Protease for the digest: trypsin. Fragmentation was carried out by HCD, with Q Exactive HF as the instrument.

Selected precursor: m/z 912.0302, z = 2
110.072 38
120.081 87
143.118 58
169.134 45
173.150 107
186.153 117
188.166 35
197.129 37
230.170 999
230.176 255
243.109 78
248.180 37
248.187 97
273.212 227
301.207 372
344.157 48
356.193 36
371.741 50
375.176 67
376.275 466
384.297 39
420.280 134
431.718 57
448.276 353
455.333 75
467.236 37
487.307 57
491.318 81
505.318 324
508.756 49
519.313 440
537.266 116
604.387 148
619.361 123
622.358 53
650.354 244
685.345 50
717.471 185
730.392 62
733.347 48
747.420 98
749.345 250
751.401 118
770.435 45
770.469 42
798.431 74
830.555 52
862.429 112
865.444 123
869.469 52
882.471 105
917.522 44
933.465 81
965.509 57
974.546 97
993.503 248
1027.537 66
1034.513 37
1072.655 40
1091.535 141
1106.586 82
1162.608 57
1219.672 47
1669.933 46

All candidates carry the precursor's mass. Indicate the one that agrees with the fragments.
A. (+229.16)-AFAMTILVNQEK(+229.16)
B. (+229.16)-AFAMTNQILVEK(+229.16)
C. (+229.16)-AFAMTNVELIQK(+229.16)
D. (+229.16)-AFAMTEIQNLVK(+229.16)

(+229.16)-AFAMTNQILVEK(+229.16), candidate B.

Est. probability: 0.99
Peak identities: 120.08 is Imm-F | 230.17 is tag ion | 243.11 is int(NQ) | 273.21 is a1 | 301.21 is b1 | 344.16 is int(TNQ) | 356.19 is int(NQI) | 376.28 is y1 | 420.28 is a2 | 448.28 is b2 | 487.31 is y2-H2O | 491.32 is a3 | 505.32 is y2 | 519.31 is b3 | 604.39 is y3 | 622.36 is a4 | 650.35 is b4 | 717.47 is y4 | 751.40 is b5 | 830.56 is y5 | 865.44 is b6 | 965.51 is a7 | 993.50 is b7 | 1072.66 is y7 | 1106.59 is b8 | 1219.67 is b9